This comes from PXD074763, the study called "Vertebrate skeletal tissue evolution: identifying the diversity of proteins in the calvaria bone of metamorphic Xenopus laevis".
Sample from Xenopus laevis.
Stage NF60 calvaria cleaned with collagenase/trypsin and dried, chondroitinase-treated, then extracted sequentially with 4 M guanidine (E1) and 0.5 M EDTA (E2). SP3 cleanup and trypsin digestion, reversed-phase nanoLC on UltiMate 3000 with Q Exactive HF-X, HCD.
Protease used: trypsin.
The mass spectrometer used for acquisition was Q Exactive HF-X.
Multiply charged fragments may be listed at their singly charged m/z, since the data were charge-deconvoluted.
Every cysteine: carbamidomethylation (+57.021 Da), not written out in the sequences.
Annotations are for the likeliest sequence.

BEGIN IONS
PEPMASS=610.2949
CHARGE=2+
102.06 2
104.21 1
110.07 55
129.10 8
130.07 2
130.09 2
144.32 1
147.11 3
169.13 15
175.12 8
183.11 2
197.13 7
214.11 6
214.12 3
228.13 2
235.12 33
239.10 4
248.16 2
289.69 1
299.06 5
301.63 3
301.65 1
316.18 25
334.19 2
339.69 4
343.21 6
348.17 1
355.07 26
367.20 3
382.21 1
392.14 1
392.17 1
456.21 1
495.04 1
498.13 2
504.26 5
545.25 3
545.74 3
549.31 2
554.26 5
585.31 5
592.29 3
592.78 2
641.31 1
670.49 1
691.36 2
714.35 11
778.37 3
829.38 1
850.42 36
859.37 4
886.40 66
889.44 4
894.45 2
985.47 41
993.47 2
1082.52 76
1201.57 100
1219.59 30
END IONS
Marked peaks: 102.06 E immonium, 110.07 H immonium, 169.13 int(PV-CO), 175.12 y1, 197.13 int(PV), 235.12 b2, 316.18 b3-H2O, 334.19 b3, 343.21 y3, 585.31 y5, 714.35 y6, 829.38 y7, 859.37 b8-H2O, 886.40 y8, 985.47 y9, 1082.52 y10, 1219.59 prec
Ranking:
#1 HPVGDEQNPAR (confidence 99%)
PTMs: none
Calculated mass: 1218.5741 Da
Error: +0.9 ppm
Share of listed intensity explained: 60%
Residues whose order the peaks leave open: Q7-N8, P9-A10